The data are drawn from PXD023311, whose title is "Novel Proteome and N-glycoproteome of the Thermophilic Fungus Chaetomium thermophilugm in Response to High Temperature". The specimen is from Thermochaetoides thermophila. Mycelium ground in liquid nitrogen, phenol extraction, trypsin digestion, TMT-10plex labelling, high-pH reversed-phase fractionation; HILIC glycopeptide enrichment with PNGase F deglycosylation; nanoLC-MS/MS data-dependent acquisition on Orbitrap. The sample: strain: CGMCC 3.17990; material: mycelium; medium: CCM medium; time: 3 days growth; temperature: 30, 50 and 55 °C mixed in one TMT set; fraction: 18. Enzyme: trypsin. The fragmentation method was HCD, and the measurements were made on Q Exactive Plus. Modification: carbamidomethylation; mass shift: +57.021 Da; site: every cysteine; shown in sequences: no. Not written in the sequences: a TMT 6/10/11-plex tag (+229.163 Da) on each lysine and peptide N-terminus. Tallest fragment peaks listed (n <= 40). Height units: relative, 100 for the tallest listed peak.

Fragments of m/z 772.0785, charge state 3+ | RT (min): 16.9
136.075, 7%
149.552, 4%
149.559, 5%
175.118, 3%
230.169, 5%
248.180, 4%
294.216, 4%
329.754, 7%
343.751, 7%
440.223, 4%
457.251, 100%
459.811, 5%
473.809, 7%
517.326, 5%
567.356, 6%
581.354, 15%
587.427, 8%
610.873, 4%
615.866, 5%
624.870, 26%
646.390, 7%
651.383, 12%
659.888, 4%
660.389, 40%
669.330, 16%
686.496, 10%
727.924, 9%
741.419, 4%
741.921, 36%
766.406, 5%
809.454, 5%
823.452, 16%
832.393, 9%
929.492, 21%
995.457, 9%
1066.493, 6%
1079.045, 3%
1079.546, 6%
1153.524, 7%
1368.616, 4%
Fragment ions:
| m/z | ion |
|---|---|
| 457.251 | y4+ |
| 660.389 | b8++ |
| 741.921 | b9++ |
| 624.870 | b7++ |
| 929.492 | b12++ |
| 669.330 | y6+ |
| 823.452 | b10++ |
| 581.354 | b6++ |
| 651.383 | b8-H2O++ |
| 686.496 | b2+ |
| 995.457 | y8+ |
| 832.393 | y7+ |
| 587.427 | b1+ |
| 1153.524 | y10+ |
| 343.751 | b2++ |
| 136.075 | imm Y |
| 473.809 | b4++ |
| 1066.493 | y9+ |
| 517.326 | b5++ |
| 615.866 | b7-H2O++ |
| 766.406 | precursor-NH3+++ |
| 230.169 | intact tag |
| 440.223 | y4-NH3+ |
| 294.216 | b1++ |
| 1368.616 | y12+ |
| 175.118 | y1+ |
Proposed sequence: KVPYSQSAYYPDPQGR (prob. 99%)
Modified residues: only the fixed ones; Theoretical neutral mass: 2313.2159 Da; Mass error: -1.0 ppm; Explained intensity: 84%; Backbone bonds with an ion: 11 of 15; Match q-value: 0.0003; Protein: SH3b domain-containing protein (CTHT_0064900, G0SG36); Species: Chaetomium thermophilum; Precursor neutral mass: 2313.214 Da